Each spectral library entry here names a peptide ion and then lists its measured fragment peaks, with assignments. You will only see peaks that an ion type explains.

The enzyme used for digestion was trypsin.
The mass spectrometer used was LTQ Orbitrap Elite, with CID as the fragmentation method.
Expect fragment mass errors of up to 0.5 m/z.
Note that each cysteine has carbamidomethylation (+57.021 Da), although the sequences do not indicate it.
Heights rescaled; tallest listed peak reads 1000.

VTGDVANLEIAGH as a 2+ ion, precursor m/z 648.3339
284.15 <108> (y(3))
373.19 <206> (b(4))
397.29 <161> (y(4))
444.27 <109> (a(5))
454.31 <114> (b(5)-H2O)
472.30 <148> (b(5))
525.37 <179> (b(6)-H2O)
526.28 <354> (y(5))
543.24 <159> (b(6))
548.39 <112> (y(11) 2+)
753.43 <678> (y(7))
754.38 <117> (y(7) iso1)
824.47 <1000> (y(8))
825.53 <144> (y(8) iso1)
923.63 <236> (y(9))
1077.60 <120> (y(11)-H2O)
1078.58 <210> (y(11)-NH3)
1079.60 <143> (y(11)-NH3 iso1)
1095.58 <439> (y(11))
Confidence: 99%

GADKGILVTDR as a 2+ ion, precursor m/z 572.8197
175.09 <60> (y(1))
226.05 <155> (b(3)-H2O)
244.16 <100> (b(3))
354.19 <50> (b(4)-H2O)
372.24 <52> (b(4))
391.18 <182> (y(3))
401.26 <66> (a(5))
411.23 <68> (b(5)-H2O)
429.26 <76> (b(5))
451.44 <328> (y(8) 2+)
490.25 <245> (y(4))
491.30 <83> (y(4) iso1)
508.68 <118> (y(9) 2+)
542.31 <213> (b(6))
543.39 <82> (b(6) iso1)
603.33 <639> (y(5))
604.40 <208> (y(5) iso1)
655.41 <88> (b(7))
656.44 <43> (b(7) iso1)
716.43 <211> (y(6))
717.46 <77> (y(6) iso1)
754.45 <88> (b(8))
773.45 <1000> (y(7))
774.43 <404> (y(7) iso1)
970.56 <62> (b(10))
Confidence: 99%

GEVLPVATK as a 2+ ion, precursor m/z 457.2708
159.05 <75> (a(2))
187.06 <276> (b(2))
248.17 <27> (y(2))
286.14 <310> (b(3))
319.32 <32> (y(3))
364.39 <156> (y(7) 2+)
399.29 <351> (b(4))
418.36 <24> (y(4))
515.35 <1000> (y(5))
516.35 <212> (y(5) iso1)
628.41 <726> (y(6))
629.42 <178> (y(6) iso1)
666.39 <29> (b(7))
727.51 <739> (y(7))
728.49 <225> (y(7) iso1)
Confidence: 99%

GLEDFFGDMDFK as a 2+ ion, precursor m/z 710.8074
294.13 <120> (y(2))
534.34 <128> (a(5))
562.26 <284> (b(5))
655.27 <170> (y(5))
859.36 <1000> (y(7))
860.54 <116> (y(7) iso1)
1006.49 <255> (y(8))
1121.51 <275> (y(9))
1127.51 <135> (b(10))
1250.53 <165> (y(10))
Confidence: 99%